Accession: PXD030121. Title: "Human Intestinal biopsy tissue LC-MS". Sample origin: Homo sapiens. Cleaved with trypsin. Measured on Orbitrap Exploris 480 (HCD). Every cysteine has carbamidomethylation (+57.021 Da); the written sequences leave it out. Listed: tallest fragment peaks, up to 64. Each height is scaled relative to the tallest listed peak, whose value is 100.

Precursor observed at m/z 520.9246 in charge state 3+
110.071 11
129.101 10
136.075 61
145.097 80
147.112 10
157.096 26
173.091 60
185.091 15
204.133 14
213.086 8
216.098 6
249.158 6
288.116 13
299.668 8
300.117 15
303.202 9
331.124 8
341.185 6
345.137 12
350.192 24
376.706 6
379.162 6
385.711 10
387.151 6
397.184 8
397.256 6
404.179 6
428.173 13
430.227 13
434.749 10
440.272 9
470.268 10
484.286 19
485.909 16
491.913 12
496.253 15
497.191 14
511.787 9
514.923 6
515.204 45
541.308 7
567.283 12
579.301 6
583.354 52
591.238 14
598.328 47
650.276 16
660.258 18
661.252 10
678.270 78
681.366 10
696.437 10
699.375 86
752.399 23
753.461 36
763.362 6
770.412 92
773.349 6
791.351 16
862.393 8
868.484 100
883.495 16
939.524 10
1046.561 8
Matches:
- SPDSQYLATGTHVGK: 98%
PTMs: none
Chemical formula: C67H105N19O24
Calculated monoisotopic mass: 1559.7580 Da
Share of listed intensity explained: 71%
Bonds covered: 13 of 14
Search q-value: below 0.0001
From protein: Superkiller complex protein 8 (SKIC8, Q9GZS3)
Precursor neutral mass: 1559.752 Da
Cleavage: one end was not made by the enzyme
Order not fixed by the main ion series: T11-H12
Interpreted peaks:
| m/z | ion |
|---|---|
| 110.071 | immonium H |
| 129.101 | y1-H2O |
| 136.075 | immonium Y |
| 145.097 | int(AT-CO) |
| 147.112 | y1 |
| 157.096 | a2 |
| 173.091 | int(AT) |
| 185.091 | b2 |
| 204.133 | y2 |
| 213.086 | int(PD) |
| 216.098 | int(SQ) |
| 299.668 | y6 2+ |
| 300.117 | b3 |
| 303.202 | y3 |
| 331.124 | int(DSQ) |
| 341.185 | y7-H2O 2+ |
| 350.192 | y7 2+ |
| 376.706 | y8-H2O 2+ |
| 379.162 | int(SQY) |
| 385.711 | y8 2+ |
| 387.151 | b4 |
| 397.184 | int(TGTH) |
| 428.173 | int(PDSQ) |
| 491.913 | y14 3+ |
| 514.923 | precursor-H2O 3+ |
| 515.204 | b5 |
| 541.308 | y5 |
| 579.301 | y11-NH3 2+ |
| 591.238 | int(PDSQY) |
| 598.328 | y6 |
| 650.276 | a6 |
| 660.258 | b6-H2O |
| 678.270 | b6 |
| 681.366 | y7-H2O |
| 699.375 | y7 |
| 752.399 | y8-H2O |
| 763.362 | a7 |
| 770.412 | y8 |
| 773.349 | b7-H2O |
| 791.351 | b7 |
| 862.393 | b8 |
| 883.495 | y9 |
| 1046.561 | y10 |